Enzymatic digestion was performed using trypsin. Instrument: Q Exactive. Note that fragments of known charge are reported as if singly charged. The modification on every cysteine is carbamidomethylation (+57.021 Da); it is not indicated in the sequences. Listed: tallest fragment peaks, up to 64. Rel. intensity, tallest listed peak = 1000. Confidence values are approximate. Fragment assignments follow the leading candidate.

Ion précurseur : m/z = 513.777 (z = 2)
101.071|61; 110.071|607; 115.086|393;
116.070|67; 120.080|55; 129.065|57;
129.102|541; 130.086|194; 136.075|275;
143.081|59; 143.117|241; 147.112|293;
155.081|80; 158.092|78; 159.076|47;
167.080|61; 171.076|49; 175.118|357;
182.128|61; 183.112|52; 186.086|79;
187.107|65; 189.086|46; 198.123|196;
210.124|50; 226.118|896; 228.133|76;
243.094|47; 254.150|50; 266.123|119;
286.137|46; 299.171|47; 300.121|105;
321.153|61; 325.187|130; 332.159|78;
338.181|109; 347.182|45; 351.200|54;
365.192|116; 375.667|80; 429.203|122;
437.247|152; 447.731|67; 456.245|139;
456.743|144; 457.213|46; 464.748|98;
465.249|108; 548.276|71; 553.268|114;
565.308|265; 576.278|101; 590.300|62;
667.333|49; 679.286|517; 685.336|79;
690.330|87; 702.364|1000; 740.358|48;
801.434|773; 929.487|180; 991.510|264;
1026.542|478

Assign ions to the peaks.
{"immonium Q": 101.071, "immonium H": 110.071, "immonium Y": 136.075, "y1-NH3": 158.092, "y1": 175.118, "a2": 198.123, "b2": 226.118, "int. QV": 228.133, "int. HQ": 266.123, "y2-NH3": 321.153, "b3": 325.187, "y2": 338.181, "int. QVH": 365.192, "y3": 437.247, "y7++": 465.249, "y4-NH3": 548.276, "y4": 565.308, "b5": 590.300, "y5-NH3": 685.336, "y5": 702.364, "y6": 801.434, "y7": 929.487, "parent": 1026.542}

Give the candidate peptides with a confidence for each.
PQVHQVYR
Posterior probability: 99%

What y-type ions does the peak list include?
y1, y2, y3, y4, y5, y6 and y7.

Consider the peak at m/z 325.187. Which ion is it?
The peak at m/z 325.187 is b3: the first 3 residues (PQV), charge 1+.

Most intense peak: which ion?
The signal at m/z 702.364 corresponds to y5, namely the last 5 residues (HQVYR), charge 1+.

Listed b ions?
b2, b3 and b5.